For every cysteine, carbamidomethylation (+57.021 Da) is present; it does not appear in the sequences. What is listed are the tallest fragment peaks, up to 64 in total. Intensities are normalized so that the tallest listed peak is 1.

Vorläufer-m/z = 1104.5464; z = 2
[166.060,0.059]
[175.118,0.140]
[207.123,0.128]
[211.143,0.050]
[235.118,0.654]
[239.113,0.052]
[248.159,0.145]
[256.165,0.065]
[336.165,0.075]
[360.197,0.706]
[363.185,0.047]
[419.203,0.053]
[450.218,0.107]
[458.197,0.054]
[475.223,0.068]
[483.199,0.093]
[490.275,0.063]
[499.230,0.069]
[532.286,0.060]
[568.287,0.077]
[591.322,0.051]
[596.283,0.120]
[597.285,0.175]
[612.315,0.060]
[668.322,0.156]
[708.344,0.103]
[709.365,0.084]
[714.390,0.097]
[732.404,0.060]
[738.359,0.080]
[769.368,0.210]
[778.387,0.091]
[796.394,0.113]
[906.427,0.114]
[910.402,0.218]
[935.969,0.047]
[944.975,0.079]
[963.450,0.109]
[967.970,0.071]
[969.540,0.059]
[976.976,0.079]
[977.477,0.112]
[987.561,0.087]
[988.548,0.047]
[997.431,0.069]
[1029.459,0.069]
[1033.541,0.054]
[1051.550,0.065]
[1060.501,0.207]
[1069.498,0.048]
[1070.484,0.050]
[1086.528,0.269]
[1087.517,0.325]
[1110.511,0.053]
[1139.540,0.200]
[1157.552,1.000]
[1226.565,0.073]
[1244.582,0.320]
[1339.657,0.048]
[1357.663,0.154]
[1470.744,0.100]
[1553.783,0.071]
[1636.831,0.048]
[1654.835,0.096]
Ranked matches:
1. GVVPHTM[Oxidation]ILSPPGHTAFSDTK | 0.90
Modifications: oxidation on M7
Chemical formula: C98H154N26O30S
Source protein: Ferredoxin-dependent glutamate synthase (Fjoh_2409, A5FH79)
Residues: 265-285
Species: Flavobacterium johnsoniae
Precursor neutral mass: 2207.078 Da
Peak identities: {"248.159": "y2", "363.185": "y3", "450.218": "y4", "597.285": "y5", "668.322": "y6", "769.368": "y7", "906.427": "y8", "963.450": "y9", "1060.501": "y10", "1157.552": "y11", "1244.582": "y12", "1357.663": "y13", "1470.744": "y14", "976.976": "y18(2+)", "256.165": "b3", "490.275": "b5", "591.322": "b6", "738.359": "b7", "1051.550": "b10", "1139.540": "y11-18", "1226.565": "y12-18", "1339.657": "y13-18", "1553.783": "y15-64", "1654.835": "y16-64", "944.975": "y18-64(2+)", "967.970": "y18-18(2+)", "987.561": "b10-64", "1033.541": "b10-18", "207.123": "int(PH-28)", "235.118": "int(PH)", "239.113": "int(HT)", "336.165": "int(PHT)", "483.199": "int(PHTM[Oxidation])", "499.230": "int(HTM[Oxidation]I)", "596.283": "int(PHTM[Oxidation]I)", "709.365": "int(PHTM[Oxidation]IL)", "977.477": "y18(2+) 13C"}

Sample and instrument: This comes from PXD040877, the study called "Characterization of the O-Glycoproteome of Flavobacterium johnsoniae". The sample comes from Flavobacterium johnsoniae UW101. Recorded for this sample: strain: UW101; material: soluble fraction; extract: SDS-PAGE gel bands, trypsin digest. Proteolytic enzyme: trypsin. Instrument: Orbitrap Fusion Lumos.